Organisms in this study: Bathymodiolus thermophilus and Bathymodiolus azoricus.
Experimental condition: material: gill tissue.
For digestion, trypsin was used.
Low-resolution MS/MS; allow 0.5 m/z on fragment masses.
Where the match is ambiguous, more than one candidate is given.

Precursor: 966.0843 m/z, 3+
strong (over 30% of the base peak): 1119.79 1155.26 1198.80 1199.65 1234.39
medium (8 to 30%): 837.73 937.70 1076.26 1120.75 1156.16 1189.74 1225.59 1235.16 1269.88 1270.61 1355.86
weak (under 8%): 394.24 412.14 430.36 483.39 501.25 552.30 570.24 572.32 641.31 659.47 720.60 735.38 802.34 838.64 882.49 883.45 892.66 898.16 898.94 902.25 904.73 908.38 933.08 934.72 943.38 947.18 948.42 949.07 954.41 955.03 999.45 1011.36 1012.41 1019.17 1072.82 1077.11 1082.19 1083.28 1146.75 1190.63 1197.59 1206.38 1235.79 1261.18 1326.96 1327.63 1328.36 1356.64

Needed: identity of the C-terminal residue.
R = arginine.

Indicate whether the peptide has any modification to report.
No, none.

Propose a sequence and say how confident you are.
#1 GEGDAASASNYAEAYNKDAEFYSFYR [99%]

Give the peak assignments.
572.32 y4; 735.38 y5; 882.49 y6; 1011.36 y7; 1197.59 y9; 837.73 y13++; 937.70 y15++; 1019.17 y16++; 1076.26 y17++; 1119.79 y18++; 1155.26 y19++; 1198.80 y20++; 1234.39 y21++; 1269.88 y22++; 1355.86 y24++; 501.25 b6; 943.38 b19++; 1189.74 y20-H2O++; 412.14 b5-H2O; 570.24 b7-H2O; 641.31 b8-H2O; 883.45 y6 13C; 1012.41 y7 13C

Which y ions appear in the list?
y4, y5, y6, y7, y9, y13, y15, y16, y17, y18, y19, y20, y21, y22 and y24.

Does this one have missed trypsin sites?
Cleavage was missed after K17, for a total of 1.

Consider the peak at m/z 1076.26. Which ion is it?
mz=1076.26; ion=y17++; description=the last 17 residues (NYAEAYNKDAEFYSFYR), charge 2+

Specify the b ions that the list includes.
b6 and b19.